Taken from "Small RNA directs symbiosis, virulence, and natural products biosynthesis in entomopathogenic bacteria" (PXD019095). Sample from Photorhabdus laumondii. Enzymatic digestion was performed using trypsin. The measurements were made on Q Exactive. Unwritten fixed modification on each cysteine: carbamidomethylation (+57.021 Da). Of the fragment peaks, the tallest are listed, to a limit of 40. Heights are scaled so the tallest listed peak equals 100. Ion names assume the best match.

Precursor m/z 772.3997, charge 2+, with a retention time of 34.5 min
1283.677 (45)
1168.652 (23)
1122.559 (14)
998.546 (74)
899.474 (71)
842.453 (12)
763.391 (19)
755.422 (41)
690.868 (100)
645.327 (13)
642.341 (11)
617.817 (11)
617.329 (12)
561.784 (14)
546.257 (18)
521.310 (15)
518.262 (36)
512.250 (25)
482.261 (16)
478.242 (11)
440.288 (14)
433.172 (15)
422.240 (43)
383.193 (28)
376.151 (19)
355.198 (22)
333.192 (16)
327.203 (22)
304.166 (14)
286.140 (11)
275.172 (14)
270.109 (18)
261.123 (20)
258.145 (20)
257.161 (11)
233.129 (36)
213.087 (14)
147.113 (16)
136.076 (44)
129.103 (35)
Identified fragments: 129.103 [y1-H2O]; 136.076 [imm. Y]; 147.113 [y1]; 213.087 [int. PD]; 233.129 [a2]; 257.161 [y2-H2O]; 258.145 [y2-NH3]; 261.123 [b2]; 270.109 [int. PDG]; 275.172 [y2]; 286.140 [int. DGI]; 327.203 [int. GIVG]; 376.151 [b3]; 383.193 [int. PDGI]; 422.240 [y3]; 433.172 [b4]; 482.261 [int. PDGIV]; 512.250 [b10++]; 518.262 [a5]; 521.310 [y4]; 546.257 [b5]; 561.784 [b11++]; 617.329 [a6]; 642.341 [y12++]; 645.327 [b6]; 690.868 [y13++]; 755.422 [y6]; 763.391 [prec-H2O++]; 842.453 [y7]; 899.474 [y8]; 998.546 [y9]; 1122.559 [b11]; 1168.652 [y11]; 1283.677 [y12]
Top hit: YPDGIVGSPHVFQK 99%
Modifications: none | Calculated mass: 1542.7831 Da | Error: +1.1 ppm | Matched intensity: 91% | Bonds covered: 12 of 13 | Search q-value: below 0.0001 | Species: Photorhabdus laumondii | Precursor neutral mass: 1542.785 Da